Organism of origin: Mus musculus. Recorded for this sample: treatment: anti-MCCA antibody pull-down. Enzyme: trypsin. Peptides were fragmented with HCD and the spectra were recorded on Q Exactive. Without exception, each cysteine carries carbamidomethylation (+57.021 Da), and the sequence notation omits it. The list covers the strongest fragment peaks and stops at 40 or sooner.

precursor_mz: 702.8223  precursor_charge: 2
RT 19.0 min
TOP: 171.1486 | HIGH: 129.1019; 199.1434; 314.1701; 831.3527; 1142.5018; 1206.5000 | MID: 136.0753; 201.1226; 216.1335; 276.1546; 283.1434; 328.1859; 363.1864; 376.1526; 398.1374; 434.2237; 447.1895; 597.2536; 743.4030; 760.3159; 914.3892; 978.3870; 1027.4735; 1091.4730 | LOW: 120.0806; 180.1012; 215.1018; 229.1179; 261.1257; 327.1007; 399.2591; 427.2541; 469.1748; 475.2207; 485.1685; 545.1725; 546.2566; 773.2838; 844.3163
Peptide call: VVDLM(ox)AYM(diox)ASKE (90%)
Chemical formula: C59H97N13O22S2 | Backbone bonds with an ion: 9 of 11 | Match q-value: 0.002 | Neutral mass: 1403.630 Da | Order taken from the database: K11-E12
Ion assignments: 276.1546 [y2] | 363.1864 [y3] | 434.2237 [y4] | 597.2536 [y5] | 760.3159 [y6] | 831.3527 [y7] | 978.3870 [y8] | 1091.4730 [y9] | 1206.5000 [y10] | 199.1434 [b2] | 314.1701 [b3] | 427.2541 [b4] | 914.3892 [y8-CH4SO] | 1027.4735 [y9-CH4SO] | 1142.5018 [y10-CH4SO] | 171.1486 [a2] | 399.2591 [a4] | 201.1226 [int(DL-CO)] | 215.1018 [int(VD)] | 216.1335 [int(SK)] | 229.1179 [int(DL)] | 261.1257 [int(LM(ox))] | 327.1007 [int(YM(diox))] | 328.1859 [int(VDL)] | 376.1526 [int(DLM(ox))] | 398.1374 [int(AYM(diox))] | 447.1895 [int(DLM(ox)A)] | 469.1748 [int(AYM(diox)A)] | 475.2207 [int(VDLM(ox))] | 485.1685 [int(YM(diox)AS)] | 545.1725 [int(M(ox)AYM(diox))] | 136.0753 [immonium Y]